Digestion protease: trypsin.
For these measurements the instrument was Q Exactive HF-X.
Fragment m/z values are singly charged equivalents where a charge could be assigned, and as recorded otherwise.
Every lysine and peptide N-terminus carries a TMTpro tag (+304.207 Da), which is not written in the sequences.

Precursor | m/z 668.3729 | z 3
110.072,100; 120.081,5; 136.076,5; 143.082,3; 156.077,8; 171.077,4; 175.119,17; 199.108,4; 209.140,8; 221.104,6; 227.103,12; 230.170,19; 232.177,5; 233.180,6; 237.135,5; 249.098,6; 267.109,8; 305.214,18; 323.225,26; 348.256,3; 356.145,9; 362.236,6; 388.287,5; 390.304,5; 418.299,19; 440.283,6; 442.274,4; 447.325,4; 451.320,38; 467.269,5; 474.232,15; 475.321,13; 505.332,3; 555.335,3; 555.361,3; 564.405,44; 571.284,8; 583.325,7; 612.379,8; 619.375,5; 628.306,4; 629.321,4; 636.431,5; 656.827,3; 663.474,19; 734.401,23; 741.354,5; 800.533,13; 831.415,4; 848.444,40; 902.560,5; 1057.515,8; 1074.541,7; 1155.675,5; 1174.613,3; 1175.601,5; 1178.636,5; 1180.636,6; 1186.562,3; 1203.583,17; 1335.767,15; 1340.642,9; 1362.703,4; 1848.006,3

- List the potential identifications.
  ISNDNPEEHVLK
Assignment confidence: very high, 99%

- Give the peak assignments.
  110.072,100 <imm. H>; 120.081,5 <?>; 136.076,5 <?>; 143.082,3 <?>; 156.077,8 <?>; 171.077,4 <?>; 175.119,17 <?>; 199.108,4 <int PE-CO>; 209.140,8 <int HV-CO>; 221.104,6 <?>; 227.103,12 <int PE>; 230.170,19 <?>; 232.177,5 <?>; 233.180,6 <?>; 237.135,5 <int HV>; 249.098,6 <int EH-H2O>; 267.109,8 <int EH>; 305.214,18 <whole tag>; 323.225,26 <?>; 348.256,3 <?>; 356.145,9 <int PEE>; 362.236,6 <?>; 388.287,5 <?>; 390.304,5 <a1>; 418.299,19 <b1>; 440.283,6 <?>; 442.274,4 <?>; 447.325,4 <?>; 451.320,38 <y1>; 467.269,5 <?>; 474.232,15 <?>; 475.321,13 <?>; 505.332,3 <b2>; 555.335,3 <?>; 555.361,3 <?>; 564.405,44 <y2>; 571.284,8 <?>; 583.325,7 <?>; 612.379,8 <?>; 619.375,5 <b3>; 628.306,4 <?>; 629.321,4 <?>; 636.431,5 <?>; 656.827,3 <?>; 663.474,19 <y3>; 734.401,23 <b4>; 741.354,5 <?>; 800.533,13 <y4>; 831.415,4 <b5-NH3>; 848.444,40 <b5>; 902.560,5 <?>; 1057.515,8 <b7-NH3>; 1074.541,7 <b7>; 1155.675,5 <y7>; 1174.613,3 <?>; 1175.601,5 <?>; 1178.636,5 <?>; 1180.636,6 <?>; 1186.562,3 <b8-NH3>; 1203.583,17 <b8>; 1335.767,15 <?>; 1340.642,9 <b9>; 1362.703,4 <?>; 1848.006,3 <?>

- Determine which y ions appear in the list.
  y1, y2, y3, y4 and y7.